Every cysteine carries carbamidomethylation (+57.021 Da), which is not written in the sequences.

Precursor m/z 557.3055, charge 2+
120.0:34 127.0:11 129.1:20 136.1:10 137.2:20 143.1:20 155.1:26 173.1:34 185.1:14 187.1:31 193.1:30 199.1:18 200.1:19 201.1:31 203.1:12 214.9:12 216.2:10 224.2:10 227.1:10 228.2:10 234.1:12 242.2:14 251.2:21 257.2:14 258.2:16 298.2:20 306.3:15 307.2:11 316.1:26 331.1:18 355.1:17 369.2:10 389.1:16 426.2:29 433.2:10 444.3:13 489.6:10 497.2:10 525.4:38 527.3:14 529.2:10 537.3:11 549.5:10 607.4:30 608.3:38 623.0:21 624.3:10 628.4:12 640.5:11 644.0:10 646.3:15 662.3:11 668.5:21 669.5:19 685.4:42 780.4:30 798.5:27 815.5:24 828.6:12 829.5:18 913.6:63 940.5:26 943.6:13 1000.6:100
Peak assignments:
155.1 y1 +K(+8)
242.2 y2 +S
355.1 y3 +L
426.2 y4 +A
525.4 y5 +V
685.4 y6 +C
798.5 y7 +L
913.6 y8 +D
1000.6 y9 +S
201.1 b2 +IS
316.1 b3 +D
137.2 y1-H2O
224.2 y2-H2O
298.2 b3-H2O
173.1 a2
Candidates:
1. ISDLCVALSK(+8) (prob. 99%)
Modifications: a heavy SILAC label on K10; Elemental formula: C41[13C]6H84N10[15N]2O16S; Monoisotopic mass: 1112.5991 Da; Share of listed intensity explained: 38%; Bonds covered: 9 of 9; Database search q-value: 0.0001; Species: Homo sapiens; Observed mass: 1112.596 Da; Stretches of unproven order: none

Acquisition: The sample analysed here came from Homo sapiens. Experimental condition: strain: HEK293 Flp-In T-REx; material: whole cell lysate; medium: SILAC DMEM high glucose with 10% dialyzed FBS; time: 72 h after siRNA transfection; silac mix: TRABD siRNA versus non-targeting siRNA. For digestion, trypsin was used. Acquisition details: instrument Orbitrap Ascend, fragmentation HCD. Fragment tolerance: 0.5 m/z.